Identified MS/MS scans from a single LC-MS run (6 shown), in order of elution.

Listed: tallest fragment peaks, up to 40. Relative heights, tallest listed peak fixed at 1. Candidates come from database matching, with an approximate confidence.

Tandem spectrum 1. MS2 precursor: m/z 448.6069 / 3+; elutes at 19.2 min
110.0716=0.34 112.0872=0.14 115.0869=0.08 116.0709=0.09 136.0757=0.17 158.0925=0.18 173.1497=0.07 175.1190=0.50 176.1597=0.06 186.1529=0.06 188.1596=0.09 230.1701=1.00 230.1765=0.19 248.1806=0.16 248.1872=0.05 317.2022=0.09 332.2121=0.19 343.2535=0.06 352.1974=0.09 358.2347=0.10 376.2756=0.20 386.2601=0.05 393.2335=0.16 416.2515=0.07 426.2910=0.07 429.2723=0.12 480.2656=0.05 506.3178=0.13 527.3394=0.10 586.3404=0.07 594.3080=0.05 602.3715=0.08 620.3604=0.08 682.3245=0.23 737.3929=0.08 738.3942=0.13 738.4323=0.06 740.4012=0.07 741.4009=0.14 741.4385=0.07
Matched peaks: 376.2756 y(1) +K[TMT6plex], 602.3715 y(3) +PE, 358.2347 b(1) +[TMT6plex]-Q, 586.3404 b(3) +LD, 741.4385 y(4)-NH3, 112.0872 Imm-R-NH3, 230.1701 cleaved tag
Possible sequences:
  [TMT6plex]-QLDRPEK[TMT6plex] (0.85)
Intensity explained: 29%
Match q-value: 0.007

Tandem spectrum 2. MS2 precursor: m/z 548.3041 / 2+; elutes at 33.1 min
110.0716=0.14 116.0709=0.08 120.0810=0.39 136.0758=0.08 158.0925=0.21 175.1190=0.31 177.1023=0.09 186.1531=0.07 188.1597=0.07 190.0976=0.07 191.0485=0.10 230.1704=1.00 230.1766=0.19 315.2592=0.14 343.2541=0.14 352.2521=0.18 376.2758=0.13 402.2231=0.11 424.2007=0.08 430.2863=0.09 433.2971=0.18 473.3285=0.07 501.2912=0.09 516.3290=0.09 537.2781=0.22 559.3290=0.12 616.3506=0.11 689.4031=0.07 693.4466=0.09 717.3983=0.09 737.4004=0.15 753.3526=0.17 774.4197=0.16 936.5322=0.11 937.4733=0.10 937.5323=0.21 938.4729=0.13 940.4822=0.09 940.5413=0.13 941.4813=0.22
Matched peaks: 175.1190 y(1) +R, 537.2781 y(5), 753.3526 y(7) +SE, 343.2541 b(1) +[TMT6plex]-I, 430.2863 b(2) +S, 559.3290 b(3) +E, 616.3506 b(4) +G, 717.3983 b(5) +T, 774.4197 b(6) +G, 158.0925 y(1)-NH3, 315.2592 a(1), 689.4031 a(5), 120.0810 Imm-F, 230.1704 cleaved tag
Possible sequences:
  [TMT6plex]-ISEGTGFR (0.99)
Intensity explained: 51%
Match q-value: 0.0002

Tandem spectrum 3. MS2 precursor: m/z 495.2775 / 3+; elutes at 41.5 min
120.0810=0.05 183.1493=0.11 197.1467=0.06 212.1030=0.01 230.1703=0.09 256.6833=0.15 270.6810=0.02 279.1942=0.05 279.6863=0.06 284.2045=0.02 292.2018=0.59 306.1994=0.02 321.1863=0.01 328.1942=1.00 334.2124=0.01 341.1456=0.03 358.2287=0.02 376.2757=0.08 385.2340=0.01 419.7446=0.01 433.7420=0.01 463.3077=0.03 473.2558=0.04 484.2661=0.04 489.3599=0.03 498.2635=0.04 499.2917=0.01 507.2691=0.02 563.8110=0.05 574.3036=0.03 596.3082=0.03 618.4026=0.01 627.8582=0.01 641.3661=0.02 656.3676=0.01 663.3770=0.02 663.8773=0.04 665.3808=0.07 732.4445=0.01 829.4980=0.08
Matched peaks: 376.2757 y(1) +K[TMT6plex], 463.3077 y(2) +S, 358.2287 b(1) +[TMT6plex]-Q, 473.2558 b(2) +D, 574.3036 b(3) +T, 120.0810 Imm-F, 230.1703 cleaved tag
Possible sequences:
  [TMT6plex]-QDTVSNFSK[TMT6plex] (0.90)
Intensity explained: 11%
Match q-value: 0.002

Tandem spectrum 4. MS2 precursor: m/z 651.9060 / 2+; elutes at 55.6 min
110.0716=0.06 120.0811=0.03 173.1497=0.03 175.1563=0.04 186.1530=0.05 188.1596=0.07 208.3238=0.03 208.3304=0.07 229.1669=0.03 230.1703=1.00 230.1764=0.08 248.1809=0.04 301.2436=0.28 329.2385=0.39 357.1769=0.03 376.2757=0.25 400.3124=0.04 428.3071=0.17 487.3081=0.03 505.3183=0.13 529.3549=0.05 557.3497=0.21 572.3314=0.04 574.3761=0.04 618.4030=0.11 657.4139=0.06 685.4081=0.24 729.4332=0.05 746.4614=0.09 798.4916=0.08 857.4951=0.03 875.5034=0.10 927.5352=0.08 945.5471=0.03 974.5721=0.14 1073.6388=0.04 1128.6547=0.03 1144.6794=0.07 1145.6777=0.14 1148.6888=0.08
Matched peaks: 376.2757 y(1) +K[TMT6plex], 505.3183 y(2) +E, 618.4030 y(3) +L, 746.4614 y(4) +Q, 875.5034 y(5) +E, 974.5721 y(6) +V, 329.2385 b(1) +[TMT6plex]-V, 428.3071 b(2) +V, 557.3497 b(3) +E, 685.4081 b(4) +Q, 798.4916 b(5) +L, 927.5352 b(6) +E, 487.3081 y(2)-H2O, 729.4332 y(4)-NH3, 857.4951 y(5)-H2O, 301.2436 a(1), 400.3124 a(2), 529.3549 a(3), 657.4139 a(4), 357.1769 internal VEQ, 230.1703 cleaved tag
Possible sequences:
  [TMT6plex]-VVEQLEK[TMT6plex] (0.99)
Intensity explained: 78%
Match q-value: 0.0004

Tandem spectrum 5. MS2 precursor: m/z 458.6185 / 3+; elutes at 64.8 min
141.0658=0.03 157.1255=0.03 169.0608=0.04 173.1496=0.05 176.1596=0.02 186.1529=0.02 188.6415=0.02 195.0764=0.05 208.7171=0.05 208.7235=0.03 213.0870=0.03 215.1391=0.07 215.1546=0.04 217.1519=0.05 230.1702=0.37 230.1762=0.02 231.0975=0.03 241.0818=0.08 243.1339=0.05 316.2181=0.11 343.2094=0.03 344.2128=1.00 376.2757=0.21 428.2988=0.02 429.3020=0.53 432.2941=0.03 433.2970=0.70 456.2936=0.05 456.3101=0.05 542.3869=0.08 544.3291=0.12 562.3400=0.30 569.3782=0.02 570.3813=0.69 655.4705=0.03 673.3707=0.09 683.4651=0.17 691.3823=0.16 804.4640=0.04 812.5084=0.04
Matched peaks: 376.2757 y(1) +K[TMT6plex], 188.6415 y(1)^2+, 433.2970 y(2) +G, 217.1519 y(2)^2+, 562.3400 y(3) +E, 691.3823 y(4) +E, 804.4640 y(5) +L, 344.2128 b(1) +[TMT6plex]-N, 570.3813 b(3) +II, 683.4651 b(4) +L, 812.5084 b(5) +E, 544.3291 y(3)-H2O, 673.3707 y(4)-H2O, 316.2181 a(1), 429.3020 a(2), 542.3869 a(3), 655.4705 a(4), 215.1391 internal LE-CO, 243.1339 internal LE, 230.1702 cleaved tag
Possible sequences:
  [TMT6plex]-NIILEEGK[TMT6plex] (0.99)
Intensity explained: 87%
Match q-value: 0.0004

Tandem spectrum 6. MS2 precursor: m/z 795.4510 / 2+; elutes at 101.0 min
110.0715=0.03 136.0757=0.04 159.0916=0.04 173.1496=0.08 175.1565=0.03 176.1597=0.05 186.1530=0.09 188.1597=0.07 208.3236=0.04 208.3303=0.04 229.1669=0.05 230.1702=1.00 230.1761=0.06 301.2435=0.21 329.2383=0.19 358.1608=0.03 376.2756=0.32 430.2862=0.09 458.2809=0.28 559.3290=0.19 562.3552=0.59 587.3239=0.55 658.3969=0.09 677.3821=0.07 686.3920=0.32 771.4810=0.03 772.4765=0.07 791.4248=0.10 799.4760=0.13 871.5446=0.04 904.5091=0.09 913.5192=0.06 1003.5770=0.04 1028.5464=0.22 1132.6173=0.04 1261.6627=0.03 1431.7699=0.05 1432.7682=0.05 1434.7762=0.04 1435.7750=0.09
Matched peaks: 376.2756 y(1) +K[TMT6plex], 562.3552 y(2) +W, 677.3821 y(3) +D, 791.4248 y(4) +N, 904.5091 y(5) +L, 1003.5770 y(6) +V, 1132.6173 y(7) +E, 1261.6627 y(8) +E, 329.2383 b(1) +[TMT6plex]-V, 458.2809 b(2) +E, 587.3239 b(3) +E, 686.3920 b(4) +V, 799.4760 b(5) +L, 913.5192 b(6) +N, 1028.5464 b(7) +D, 301.2435 a(1), 430.2862 a(2), 559.3290 a(3), 658.3969 a(4), 771.4810 a(5), 358.1608 internal EEV, 159.0916 Imm-W, 230.1702 cleaved tag
Possible sequences:
  [TMT6plex]-VEEVLNDWK[TMT6plex] (0.99)
Intensity explained: 84%
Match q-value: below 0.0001

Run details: Sample organism: Homo sapiens. Proteolysis: trypsin. Instrument: Q Exactive HF (fragmentation by HCD).